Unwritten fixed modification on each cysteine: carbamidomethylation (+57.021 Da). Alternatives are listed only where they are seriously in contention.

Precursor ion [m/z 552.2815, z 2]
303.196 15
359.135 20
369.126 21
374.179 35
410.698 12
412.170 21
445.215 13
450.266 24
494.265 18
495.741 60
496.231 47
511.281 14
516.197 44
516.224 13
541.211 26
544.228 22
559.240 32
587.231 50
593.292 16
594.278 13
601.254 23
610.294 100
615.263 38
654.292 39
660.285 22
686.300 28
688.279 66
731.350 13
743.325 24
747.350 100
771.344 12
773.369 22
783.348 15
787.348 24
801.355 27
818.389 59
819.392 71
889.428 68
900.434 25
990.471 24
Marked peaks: 303.196 y3; 450.266 y4; 610.294 y5; 747.350 y6; 374.179 y6++; 818.389 y7; 889.428 y8; 445.215 y8++; 990.471 y9; 495.741 y9++; 494.265 b5; 654.292 b6; 801.355 b7; 900.434 b8; 783.348 b7-H2O; 773.369 a7; 516.197 internal AHCF; 544.228 internal HCFV
Proposed peptides:
- LTAAHCFVGK, probability 0.99
Mods: only the fixed ones
Precursor mass error: -9.9 ppm
Share of listed intensity explained: 54%
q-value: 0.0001
Measured neutral mass: 1102.548 Da

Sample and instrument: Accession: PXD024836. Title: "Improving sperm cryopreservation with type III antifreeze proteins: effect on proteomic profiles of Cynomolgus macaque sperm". The sample: organism: Macaca fascicularis; material: sperm. Cleaved with trypsin. Spectrometer: timsTOF Pro.